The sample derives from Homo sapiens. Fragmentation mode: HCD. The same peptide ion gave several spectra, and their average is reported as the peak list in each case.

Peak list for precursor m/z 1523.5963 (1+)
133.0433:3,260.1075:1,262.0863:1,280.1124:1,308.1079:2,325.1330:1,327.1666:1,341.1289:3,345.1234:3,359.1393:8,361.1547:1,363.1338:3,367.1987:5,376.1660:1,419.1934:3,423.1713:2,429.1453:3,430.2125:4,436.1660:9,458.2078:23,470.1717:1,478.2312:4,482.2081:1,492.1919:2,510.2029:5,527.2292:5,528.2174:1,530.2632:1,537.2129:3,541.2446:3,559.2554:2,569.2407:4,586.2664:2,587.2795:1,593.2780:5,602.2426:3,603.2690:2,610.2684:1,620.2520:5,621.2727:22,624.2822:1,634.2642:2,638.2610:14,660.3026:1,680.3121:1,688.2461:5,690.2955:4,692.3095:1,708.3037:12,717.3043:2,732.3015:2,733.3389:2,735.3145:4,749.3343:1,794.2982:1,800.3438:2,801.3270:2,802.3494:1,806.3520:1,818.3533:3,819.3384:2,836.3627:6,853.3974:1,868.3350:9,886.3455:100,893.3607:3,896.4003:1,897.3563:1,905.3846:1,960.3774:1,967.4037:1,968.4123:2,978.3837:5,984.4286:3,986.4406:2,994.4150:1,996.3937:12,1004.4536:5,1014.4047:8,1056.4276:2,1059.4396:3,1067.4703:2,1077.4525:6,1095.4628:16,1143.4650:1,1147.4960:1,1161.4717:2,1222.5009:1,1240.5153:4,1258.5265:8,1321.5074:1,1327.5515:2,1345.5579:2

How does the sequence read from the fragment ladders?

The precursor ion (m/z 1523.5963, charge 1+) has a neutral mass of 1522.589 Da.

y series, read from the C-terminus, beginning at water plus a proton (19.018):
y(n) 429.1453: +410.1275 = a stretch of undetermined residues
y(n) 528.2174: +99.0721 = V
y(n) 688.2461: +160.0287 = possibly C + G (order not shown)
y(n) 886.3455: +198.0994 = possibly P + T (order not shown)
y(n) 1014.4047: +128.0592 = Q
y(n) 1161.4717: +147.0670 = F
y(n) 1321.5074: +160.0357 = possibly C + G (order not shown)
Beyond the last y ion, up to the whole peptide (MH+): 202.09 = possibly A + M, or C + V, or T + T (order not shown)

Series: b; read from: N-terminus; start: a proton (1.007):
b(n) 363.1338: +362.1265 = a stretch of undetermined residues
b(n) 510.2029: +147.0691 = F
b(n) 638.2610: +128.0581 = Q
b(n) 735.3145: +97.0535 = P
b(n) 836.3627: +101.0482 = T
b(n) 996.3937: +160.0310 = possibly C + G (order not shown)
b(n) 1095.4628: +99.0691 = V
b(n) 1258.5265: +163.0637 = Y
b(n) 1345.5579: +87.0314 = S
How far from the last b ion to MH+ minus water? 160.03 = possibly C + G (order not shown)

That gives <202.09><160.0357>FQPT<160.0310>VYS<160.03>; these steps do not settle the rest.

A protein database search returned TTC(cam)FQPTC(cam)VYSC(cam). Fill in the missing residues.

The gap of 202.09 is TT, calculated 202.095.
The gap of 160.0357 is C(cam), calculated 160.031.
The gap of 160.0310 is C(cam), calculated 160.031.
The gap of 160.03 is C(cam), calculated 160.031.
The peptide's calculated mass is 1522.589 Da.

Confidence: very strong
Labelled peaks:
ion	m/z
y3	429.1453
y4	528.2174
y5	688.2461
y7	886.3455
y8	1014.4047
y9	1161.4717
y10	1321.5074
b3	363.1338
b4	510.2029
b5	638.2610
b6	735.3145
b7	836.3627
b8	996.3937
b9	1095.4628
b10	1258.5265
b11	1345.5579
y7-H2O	868.3350
y9-H2O	1143.4650
b6-H2O	717.3043
b7-H2O	818.3533
b7-NH3	819.3384
b8-H2O	978.3837
b9-H2O	1077.4525
b10-H2O	1240.5153
b11-H2O	1327.5515
a4	482.2081
a5	610.2684
a8	968.4123
a9	1067.4703
int. C(cam)V	260.1075
int. TC(cam)	262.0863
int. C(cam)F-CO	280.1124
int. C(cam)F	308.1079
int. QPT	327.1666
int. PTC(cam)-H2O	341.1289
int. PTC(cam)	359.1393
int. TC(cam)V	361.1547
int. C(cam)VY	423.1713
int. C(cam)FQ	436.1660
int. PTC(cam)V	458.2078
int. TC(cam)FQ	537.2129
int. PTC(cam)VY	621.2727
int. PTC(cam)VYS	708.3037
imm. C(cam)	133.0433